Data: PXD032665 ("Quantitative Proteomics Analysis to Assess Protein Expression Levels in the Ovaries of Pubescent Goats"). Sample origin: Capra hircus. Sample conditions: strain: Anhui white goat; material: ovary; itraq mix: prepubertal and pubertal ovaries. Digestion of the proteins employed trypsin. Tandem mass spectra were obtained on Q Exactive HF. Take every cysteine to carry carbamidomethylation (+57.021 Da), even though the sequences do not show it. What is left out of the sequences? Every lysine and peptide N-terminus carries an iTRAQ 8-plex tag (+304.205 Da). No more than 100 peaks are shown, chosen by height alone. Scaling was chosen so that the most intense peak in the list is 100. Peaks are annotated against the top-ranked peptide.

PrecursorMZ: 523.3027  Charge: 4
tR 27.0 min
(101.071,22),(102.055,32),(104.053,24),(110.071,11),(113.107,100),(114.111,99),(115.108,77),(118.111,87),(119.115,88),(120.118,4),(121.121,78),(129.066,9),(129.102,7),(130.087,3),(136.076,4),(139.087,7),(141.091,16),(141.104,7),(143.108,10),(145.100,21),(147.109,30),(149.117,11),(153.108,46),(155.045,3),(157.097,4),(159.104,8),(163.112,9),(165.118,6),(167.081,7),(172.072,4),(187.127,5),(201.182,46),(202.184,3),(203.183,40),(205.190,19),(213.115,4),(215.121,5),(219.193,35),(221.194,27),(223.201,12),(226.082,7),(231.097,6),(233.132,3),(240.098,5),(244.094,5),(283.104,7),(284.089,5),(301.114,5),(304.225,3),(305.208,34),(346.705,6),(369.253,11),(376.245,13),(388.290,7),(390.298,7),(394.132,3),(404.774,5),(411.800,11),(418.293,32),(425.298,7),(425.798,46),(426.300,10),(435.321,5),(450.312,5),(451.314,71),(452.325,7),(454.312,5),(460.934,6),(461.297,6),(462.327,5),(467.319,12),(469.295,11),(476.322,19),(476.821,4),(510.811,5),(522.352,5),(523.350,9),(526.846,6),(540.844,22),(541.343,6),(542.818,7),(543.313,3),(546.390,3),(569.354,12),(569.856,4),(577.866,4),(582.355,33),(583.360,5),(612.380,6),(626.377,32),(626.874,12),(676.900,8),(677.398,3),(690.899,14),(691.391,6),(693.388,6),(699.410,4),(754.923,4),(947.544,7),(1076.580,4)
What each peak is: 101.071 = immonium Q; 102.055 = immonium E; 104.053 = immonium M; 113.107 = reporter ion; 114.111 = reporter ion; 115.108 = reporter ion; 118.111 = reporter ion; 119.115 = reporter ion; 120.118 = reporter ion; 121.121 = reporter ion; 283.104 = int(EGN-H2O); 301.114 = int(EGN); 305.208 = intact tag; 390.298 = a1; 418.293 = b1; 425.798 = b2++; 426.300 = b2++ isotope; 451.314 = y1; 467.319 = b3-H2O++; 476.322 = b3++; 476.821 = b3++ isotope; 540.844 = b4++; 541.343 = b4++ isotope; 569.354 = b5++; 569.856 = b5++ isotope; 582.355 = y2; 583.360 = y2 isotope; 626.377 = b6++; 626.874 = b6++ isotope; 690.899 = b7++; 693.388 = y3-NH3; 754.923 = b8++
Possible sequences:
1. LKTEGNEQMK	99%
Calculated monoisotopic mass: 2089.1970 Da; Mass error: -7.3 ppm; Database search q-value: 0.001; Measured neutral mass: 2089.182 Da